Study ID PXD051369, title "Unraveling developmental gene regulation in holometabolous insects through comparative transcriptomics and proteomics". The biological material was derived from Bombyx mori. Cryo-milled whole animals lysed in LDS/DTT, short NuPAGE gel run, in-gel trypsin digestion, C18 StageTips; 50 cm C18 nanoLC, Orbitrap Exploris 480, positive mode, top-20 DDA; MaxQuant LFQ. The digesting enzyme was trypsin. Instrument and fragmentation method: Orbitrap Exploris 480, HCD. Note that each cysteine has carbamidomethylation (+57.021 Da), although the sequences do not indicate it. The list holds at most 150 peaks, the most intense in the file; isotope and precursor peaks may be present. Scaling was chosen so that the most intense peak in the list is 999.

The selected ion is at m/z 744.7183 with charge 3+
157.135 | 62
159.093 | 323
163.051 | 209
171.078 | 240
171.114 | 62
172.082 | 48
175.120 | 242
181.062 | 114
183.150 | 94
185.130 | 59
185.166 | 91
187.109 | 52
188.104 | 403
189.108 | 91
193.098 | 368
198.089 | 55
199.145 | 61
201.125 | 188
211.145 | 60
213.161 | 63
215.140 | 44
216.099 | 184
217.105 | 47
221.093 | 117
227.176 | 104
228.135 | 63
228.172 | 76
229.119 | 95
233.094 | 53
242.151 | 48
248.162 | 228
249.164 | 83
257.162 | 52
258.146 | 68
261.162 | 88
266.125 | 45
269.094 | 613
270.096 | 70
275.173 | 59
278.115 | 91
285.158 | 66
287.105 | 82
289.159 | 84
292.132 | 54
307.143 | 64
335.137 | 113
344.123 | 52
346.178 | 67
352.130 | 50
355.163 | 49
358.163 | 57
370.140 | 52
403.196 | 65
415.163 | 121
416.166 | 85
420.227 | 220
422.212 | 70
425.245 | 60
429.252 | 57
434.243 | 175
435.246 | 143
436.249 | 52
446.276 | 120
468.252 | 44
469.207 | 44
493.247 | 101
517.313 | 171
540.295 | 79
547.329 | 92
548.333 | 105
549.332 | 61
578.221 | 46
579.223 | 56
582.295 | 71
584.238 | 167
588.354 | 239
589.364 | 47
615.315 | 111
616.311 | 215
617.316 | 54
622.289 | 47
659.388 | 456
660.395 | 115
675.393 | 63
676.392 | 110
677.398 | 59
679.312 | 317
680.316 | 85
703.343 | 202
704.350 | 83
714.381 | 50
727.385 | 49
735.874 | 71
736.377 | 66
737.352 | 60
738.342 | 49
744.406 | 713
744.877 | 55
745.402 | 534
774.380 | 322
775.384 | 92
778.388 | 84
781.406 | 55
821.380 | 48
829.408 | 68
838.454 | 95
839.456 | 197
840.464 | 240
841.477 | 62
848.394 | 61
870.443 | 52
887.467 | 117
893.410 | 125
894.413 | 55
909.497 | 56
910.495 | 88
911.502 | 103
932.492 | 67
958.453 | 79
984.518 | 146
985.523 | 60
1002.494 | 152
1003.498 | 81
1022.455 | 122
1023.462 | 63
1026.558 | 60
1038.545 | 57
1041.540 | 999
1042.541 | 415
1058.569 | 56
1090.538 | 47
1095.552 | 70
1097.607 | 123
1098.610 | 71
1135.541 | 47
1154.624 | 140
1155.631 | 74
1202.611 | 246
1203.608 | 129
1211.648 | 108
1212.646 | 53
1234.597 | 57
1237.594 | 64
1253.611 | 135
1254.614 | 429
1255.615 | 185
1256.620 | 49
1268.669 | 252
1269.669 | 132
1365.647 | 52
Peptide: VKPIVDSTWALEDVGEAM[+15.9949]QK (90%)
Modifications: oxidation on M18
Elemental formula: C98H158N24O33S
Calculated mass: 2231.1144 Da
Mass error: +8.4 ppm
Intensity explained: 13%
Source protein: Enoyl reductase (ER) domain-containing protein (100101183, A0A8R2C9J6)
Location: 356-375
Annotated peaks:
275.17  y2
422.21  y3
493.25  y4
622.29  y5
679.31  y6
778.39  y7
893.41  y8
1022.46  y9
1135.54  y10
848.39  y15^2+
228.17  b2
1097.61  b10
257.16  y2-18
258.15  y2-17
429.25  y4-64
615.32  y6-64
714.38  y7-64
829.41  y8-64
958.45  y9-64
211.15  b2-17
159.09  imm. W
680.32  y6 13C
894.41  y8 13C
1023.46  y9 13C
1098.61  b10 13C